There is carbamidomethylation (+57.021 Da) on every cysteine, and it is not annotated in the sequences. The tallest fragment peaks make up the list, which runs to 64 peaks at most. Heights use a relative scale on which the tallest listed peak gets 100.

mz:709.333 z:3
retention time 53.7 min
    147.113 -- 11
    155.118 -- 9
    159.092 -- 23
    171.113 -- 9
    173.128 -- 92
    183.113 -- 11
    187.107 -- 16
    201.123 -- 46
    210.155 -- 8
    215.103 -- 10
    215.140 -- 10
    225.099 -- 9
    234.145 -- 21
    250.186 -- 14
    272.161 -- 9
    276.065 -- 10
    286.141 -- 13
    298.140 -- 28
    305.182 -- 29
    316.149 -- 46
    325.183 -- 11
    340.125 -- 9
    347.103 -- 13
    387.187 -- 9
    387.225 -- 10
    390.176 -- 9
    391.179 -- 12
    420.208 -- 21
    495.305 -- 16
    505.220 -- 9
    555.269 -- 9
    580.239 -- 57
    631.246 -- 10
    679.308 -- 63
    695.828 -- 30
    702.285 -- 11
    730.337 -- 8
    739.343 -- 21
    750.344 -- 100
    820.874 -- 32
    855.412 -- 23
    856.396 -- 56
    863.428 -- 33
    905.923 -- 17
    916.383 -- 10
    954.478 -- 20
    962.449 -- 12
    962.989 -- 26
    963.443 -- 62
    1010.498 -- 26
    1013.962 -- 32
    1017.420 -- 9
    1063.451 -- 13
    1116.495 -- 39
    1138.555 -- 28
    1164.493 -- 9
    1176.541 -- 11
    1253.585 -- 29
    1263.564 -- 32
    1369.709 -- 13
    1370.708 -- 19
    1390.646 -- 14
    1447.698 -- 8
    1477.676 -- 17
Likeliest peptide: VTDVAYSHDGAFLAVCDASK
Confidence: high, 99%
Modified residues: only the fixed ones
Chemical formula: C92H140N24O32S
Calculated monoisotopic mass: 2124.9786 Da
Species: Homo sapiens
Precursor neutral mass: 2124.977 Da
Peak identities:
    147.113 -- 11 "y1"
    155.118 -- 9 "unknown"
    159.092 -- 23 "unknown"
    171.113 -- 9 "int. VA"
    173.128 -- 92 "a2"
    183.113 -- 11 "b2-H2O"
    187.107 -- 16 "int. DV-CO"
    201.123 -- 46 "b2"
    210.155 -- 8 "unknown"
    215.103 -- 10 "int. DV"
    215.140 -- 10 "unknown"
    225.099 -- 9 "int. SH"
    234.145 -- 21 "y2"
    250.186 -- 14 "unknown"
    272.161 -- 9 "unknown"
    276.065 -- 10 "int. CD"
    286.141 -- 13 "int. DVA"
    298.140 -- 28 "b3-H2O"
    305.182 -- 29 "y3"
    316.149 -- 46 "b3"
    325.183 -- 11 "unknown"
    340.125 -- 9 "int. SHD"
    347.103 -- 13 "int. CDA"
    387.187 -- 9 "int. TDVA"
    387.225 -- 10 "unknown"
    390.176 -- 9 "unknown"
    391.179 -- 12 "unknown"
    420.208 -- 21 "y4"
    495.305 -- 16 "unknown"
    505.220 -- 9 "unknown"
    555.269 -- 9 "unknown"
    580.239 -- 57 "y5"
    631.246 -- 10 "unknown"
    679.308 -- 63 "y6"
    695.828 -- 30 "y13^2"
    702.285 -- 11 "unknown"
    730.337 -- 8 "y14-H2O^2"
    739.343 -- 21 "y14^2"
    750.344 -- 100 "y7"
    820.874 -- 32 "y15^2"
    855.412 -- 23 "unknown"
    856.396 -- 56 "y16^2"
    863.428 -- 33 "y8"
    905.923 -- 17 "y17^2"
    916.383 -- 10 "unknown"
    954.478 -- 20 "unknown"
    962.449 -- 12 "unknown"
    962.989 -- 26 "unknown"
    963.443 -- 62 "y18^2"
    1010.498 -- 26 "y9"
    1013.962 -- 32 "y19^2"
    1017.420 -- 9 "unknown"
    1063.451 -- 13 "unknown"
    1116.495 -- 39 "b11"
    1138.555 -- 28 "y11"
    1164.493 -- 9 "unknown"
    1176.541 -- 11 "unknown"
    1253.585 -- 29 "y12"
    1263.564 -- 32 "b12"
    1369.709 -- 13 "unknown"
    1370.708 -- 19 "unknown"
    1390.646 -- 14 "y13"
    1447.698 -- 8 "b14"
    1477.676 -- 17 "y14"

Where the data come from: The sample derives from Homo sapiens. Sample details: strain: HCA2-hTert; material: primary fibroblasts; genotype: ATG7 knockout; treatment: heavy SILAC labeling (13C6 Arg, 13C6 Lys); time: 6 days of labeling; medium: SILAC MEM with 15% dialyzed FBS; setting: confluent quiescent culture. These are HCD spectra.